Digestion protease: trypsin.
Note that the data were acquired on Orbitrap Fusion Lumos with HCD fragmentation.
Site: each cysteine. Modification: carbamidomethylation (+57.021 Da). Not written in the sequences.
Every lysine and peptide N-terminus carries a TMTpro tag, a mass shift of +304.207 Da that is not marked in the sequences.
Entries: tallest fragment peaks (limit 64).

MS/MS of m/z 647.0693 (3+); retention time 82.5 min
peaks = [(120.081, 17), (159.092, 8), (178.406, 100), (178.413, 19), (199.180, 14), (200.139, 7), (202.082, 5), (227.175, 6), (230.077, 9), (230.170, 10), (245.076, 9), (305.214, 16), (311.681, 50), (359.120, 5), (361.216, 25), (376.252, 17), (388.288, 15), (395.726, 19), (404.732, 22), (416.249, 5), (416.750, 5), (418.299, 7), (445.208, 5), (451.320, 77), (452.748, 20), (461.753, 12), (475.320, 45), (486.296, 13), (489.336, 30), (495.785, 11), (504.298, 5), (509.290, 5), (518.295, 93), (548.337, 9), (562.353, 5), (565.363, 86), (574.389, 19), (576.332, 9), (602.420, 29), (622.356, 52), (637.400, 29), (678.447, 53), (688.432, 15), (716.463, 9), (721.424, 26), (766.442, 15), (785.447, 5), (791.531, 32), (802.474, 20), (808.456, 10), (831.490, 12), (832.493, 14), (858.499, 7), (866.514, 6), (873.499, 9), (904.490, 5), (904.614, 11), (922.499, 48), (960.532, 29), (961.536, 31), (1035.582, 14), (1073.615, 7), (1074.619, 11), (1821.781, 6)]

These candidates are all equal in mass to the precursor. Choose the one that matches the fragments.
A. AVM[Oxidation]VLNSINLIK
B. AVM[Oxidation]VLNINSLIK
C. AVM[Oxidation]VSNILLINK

It's C: AVM[Oxidation]VSNILLINK. Totals of matched b and y ions: 8 for A, 5 for B and 12 for C.

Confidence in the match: 0.99
Ions assigned: 565.363: y_2; 451.320: y_1; 678.447: y_3; 622.356: b_3; 922.499: b_6; 475.320: b_2; 791.531: y_4; 721.424: b_4; 376.252: b_1; 305.214: tag ion; 1035.582: b_7; 904.614: y_5; 808.456: b_5; 548.337: y_2-NH3; 858.499: b_6-CH4SO; 904.490: b_6-H2O